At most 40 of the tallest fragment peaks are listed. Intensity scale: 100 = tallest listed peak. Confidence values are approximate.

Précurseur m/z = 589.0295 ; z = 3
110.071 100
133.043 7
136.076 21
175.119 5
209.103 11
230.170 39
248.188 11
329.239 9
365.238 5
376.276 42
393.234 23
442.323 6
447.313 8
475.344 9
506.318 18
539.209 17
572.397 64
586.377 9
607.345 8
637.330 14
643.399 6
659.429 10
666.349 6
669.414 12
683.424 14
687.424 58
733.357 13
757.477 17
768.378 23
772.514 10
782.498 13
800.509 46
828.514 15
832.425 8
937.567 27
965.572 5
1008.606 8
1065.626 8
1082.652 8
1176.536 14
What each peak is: imm. H at 110.071, HA internal at 209.103, intact tag at 230.170, b1 at 329.239, y1 at 376.276, b2 at 442.323, y2 at 475.344, y3 at 572.397, b4 at 586.377, a5 at 659.429, b5-18 at 669.414, y4-17 at 683.424, b5 at 687.424, y5 at 757.477, a6 at 772.514, b6-18 at 782.498, b6 at 800.509, y6 at 828.514, b7 at 937.567, y7 at 965.572, b8 at 1008.606, b9 at 1065.626
Best match: [TMT6plex]-VLSGTIHAGQPVK[TMT6plex]
P(correct): 99%
Modifications: a TMT 6/10/11-plex tag on the N-terminus and a TMT 6/10/11-plex tag on K13
Chemical formula: C74[13C]8H139N19[15N]2O21
Calculated mass: 1764.0663 Da
Mass error: +0.2 ppm
Bonds covered: 11 of 12
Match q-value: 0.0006
Protein match: 116 kDa U5 small nuclear ribonucleoprotein component (EFTUD2, Q15029)
Location: 496-508
Species: Homo sapiens
Measured neutral mass: 1764.067 Da
Stretches of unproven order: S3-G4

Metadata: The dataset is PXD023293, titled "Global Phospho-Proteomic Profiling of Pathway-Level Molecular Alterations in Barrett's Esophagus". Source species: Homo sapiens. Experimental condition: material: esophageal biopsy; multiplexed: Barrett's esophagus, paired adjacent normal and non-Barrett's control biopsies. Digestion: trypsin. Mass spectrometer: Q Exactive HF-X. Where isotope peaks gave a fragment's charge, it was converted to its singly charged m/z.